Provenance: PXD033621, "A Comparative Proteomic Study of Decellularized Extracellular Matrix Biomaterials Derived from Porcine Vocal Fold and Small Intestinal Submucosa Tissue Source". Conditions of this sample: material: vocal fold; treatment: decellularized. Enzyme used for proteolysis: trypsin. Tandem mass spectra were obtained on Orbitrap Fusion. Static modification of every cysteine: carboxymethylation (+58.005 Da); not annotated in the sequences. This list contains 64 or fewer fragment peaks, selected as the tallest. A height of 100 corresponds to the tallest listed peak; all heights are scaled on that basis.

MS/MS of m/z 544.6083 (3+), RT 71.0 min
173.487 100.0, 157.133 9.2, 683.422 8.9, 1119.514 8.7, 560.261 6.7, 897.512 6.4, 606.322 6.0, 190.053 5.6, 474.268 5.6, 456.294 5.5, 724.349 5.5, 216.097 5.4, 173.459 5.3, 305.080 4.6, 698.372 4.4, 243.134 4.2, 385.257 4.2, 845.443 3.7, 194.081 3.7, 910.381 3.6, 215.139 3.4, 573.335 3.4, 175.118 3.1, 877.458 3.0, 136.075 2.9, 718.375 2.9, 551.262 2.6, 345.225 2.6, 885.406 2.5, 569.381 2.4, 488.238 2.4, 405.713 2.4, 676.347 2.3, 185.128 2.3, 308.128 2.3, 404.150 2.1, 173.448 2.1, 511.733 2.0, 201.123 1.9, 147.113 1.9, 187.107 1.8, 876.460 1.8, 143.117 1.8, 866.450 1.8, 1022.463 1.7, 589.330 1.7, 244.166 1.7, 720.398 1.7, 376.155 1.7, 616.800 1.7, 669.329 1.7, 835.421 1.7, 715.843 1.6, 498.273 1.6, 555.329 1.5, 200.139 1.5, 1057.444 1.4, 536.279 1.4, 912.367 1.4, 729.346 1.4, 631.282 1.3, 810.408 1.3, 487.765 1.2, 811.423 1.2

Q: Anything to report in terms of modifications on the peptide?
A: None.

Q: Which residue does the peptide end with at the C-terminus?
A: K (lysine).

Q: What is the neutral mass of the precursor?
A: 1630.803 Da = 3 × (m/z − 1.00728).

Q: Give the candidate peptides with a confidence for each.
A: ALTNLPHTDFTLCK - 0.99

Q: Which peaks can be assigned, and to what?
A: 157.133: a2+; 1119.514: y9+; 560.261: y9++; 724.349: y12++; 551.262: y9-H2O++; 885.406: y7+; 185.128: b2+; 308.128: y2+; 511.733: y8++; 147.113: y1+; 1022.463: y8+; 616.800: y10++; 669.329: y5+

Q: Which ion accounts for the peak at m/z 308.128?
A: The m/z 308.128 peak is y2+, meaning the last 2 residues (CK), charge 1+.

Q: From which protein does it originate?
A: Eukaryotic translation initiation factor 3 subunit K (EIF3K, A0A8D1GBI6), residues 73 to 86 (not unique: other genes encoding it, 2).